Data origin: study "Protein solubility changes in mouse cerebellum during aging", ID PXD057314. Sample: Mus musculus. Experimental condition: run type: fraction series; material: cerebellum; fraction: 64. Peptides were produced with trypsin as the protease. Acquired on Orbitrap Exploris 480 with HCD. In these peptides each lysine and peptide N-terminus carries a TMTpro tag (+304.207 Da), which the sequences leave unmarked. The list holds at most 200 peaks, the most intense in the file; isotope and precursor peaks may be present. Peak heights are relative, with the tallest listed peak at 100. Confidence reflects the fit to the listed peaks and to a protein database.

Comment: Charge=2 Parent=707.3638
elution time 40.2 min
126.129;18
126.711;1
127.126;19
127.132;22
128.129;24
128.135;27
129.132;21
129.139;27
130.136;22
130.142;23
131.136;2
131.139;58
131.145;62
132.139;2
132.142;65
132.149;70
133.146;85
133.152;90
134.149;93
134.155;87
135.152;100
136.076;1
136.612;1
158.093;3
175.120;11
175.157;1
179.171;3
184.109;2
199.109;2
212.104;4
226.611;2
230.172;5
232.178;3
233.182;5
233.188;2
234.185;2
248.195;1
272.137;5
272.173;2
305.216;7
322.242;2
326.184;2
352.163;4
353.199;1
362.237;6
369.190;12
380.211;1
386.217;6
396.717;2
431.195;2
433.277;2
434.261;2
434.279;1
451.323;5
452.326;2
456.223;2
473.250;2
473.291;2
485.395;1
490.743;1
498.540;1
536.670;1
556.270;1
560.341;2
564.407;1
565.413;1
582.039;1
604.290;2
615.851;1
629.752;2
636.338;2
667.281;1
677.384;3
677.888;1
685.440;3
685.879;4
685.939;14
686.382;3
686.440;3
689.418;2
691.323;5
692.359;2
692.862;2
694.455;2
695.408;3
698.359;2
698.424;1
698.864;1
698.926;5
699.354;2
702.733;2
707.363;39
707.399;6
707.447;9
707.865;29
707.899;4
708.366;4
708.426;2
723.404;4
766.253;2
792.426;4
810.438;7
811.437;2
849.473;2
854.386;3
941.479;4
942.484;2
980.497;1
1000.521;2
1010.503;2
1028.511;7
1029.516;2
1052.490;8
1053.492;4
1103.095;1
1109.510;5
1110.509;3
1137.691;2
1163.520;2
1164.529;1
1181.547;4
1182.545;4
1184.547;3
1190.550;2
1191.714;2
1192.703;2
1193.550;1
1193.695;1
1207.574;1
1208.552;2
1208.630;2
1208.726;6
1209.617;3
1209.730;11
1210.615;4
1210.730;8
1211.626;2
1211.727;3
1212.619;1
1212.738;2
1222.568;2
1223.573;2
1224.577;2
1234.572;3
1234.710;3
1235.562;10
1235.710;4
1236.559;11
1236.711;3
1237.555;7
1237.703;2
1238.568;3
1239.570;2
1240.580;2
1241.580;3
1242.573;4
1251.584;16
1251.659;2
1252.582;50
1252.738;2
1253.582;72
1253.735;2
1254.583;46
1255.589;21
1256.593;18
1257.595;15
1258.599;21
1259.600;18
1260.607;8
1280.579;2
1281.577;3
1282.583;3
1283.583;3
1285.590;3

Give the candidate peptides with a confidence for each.
GPTYSMSPNR (0.99)

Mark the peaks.
y1 (175.120) | y3 (386.217) | y4 (473.250) | y5 (604.290) | y6 (691.323) | y7 (854.386) | y9 (1052.490) | b1 (362.237) | b3 (560.341) | b4 (723.404) | b5 (810.438) | b6 (941.479) | b7 (1028.511) | y1-NH3 (158.093) | y2-NH3 (272.137) | y3-NH3 (369.190) | y4-NH3 (456.223) | b5-H2O (792.426) | b7-H2O (1010.503) | a4 (695.408) | a7 (1000.521) | parent-H2O^2 (698.359) | parent^2 (707.363) | int. PTYSMS (667.281) | imm. Y (136.076) | intact tag (305.216) | tag reporter (126.129) | tag reporter (127.126) | tag reporter (127.132) | tag reporter (128.129) | tag reporter (128.135) | tag reporter (129.132) | tag reporter (129.139) | tag reporter (130.136) | tag reporter (130.142) | tag reporter (131.136) | tag reporter (131.139) | tag reporter (131.145) | tag reporter (132.139) | tag reporter (132.142) | tag reporter (132.149) | tag reporter (133.146) | tag reporter (133.152) | tag reporter (134.149) | tag reporter (134.155) | tag reporter (135.152) | parent-H2O^2 M+1 (698.864) | parent^2 M+1 (707.865) | parent^2 M+2 (708.366) | b5 M+1 (811.437) | b6 M+1 (942.484) | b7 M+1 (1029.516) | y9 M+1 (1053.492)

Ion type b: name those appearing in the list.
b1, b3, b4, b5, b6 and b7.

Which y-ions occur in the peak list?
y1, y3, y4, y5, y6, y7 and y9.

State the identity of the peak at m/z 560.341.
m/z 560.341 is labelled b3, which refers to the first 3 residues (GPT), charge 1+.

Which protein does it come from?
TRAF-type zinc finger domain-containing protein 1 (Trafd1, Q3UDK1), residues 444 to 453.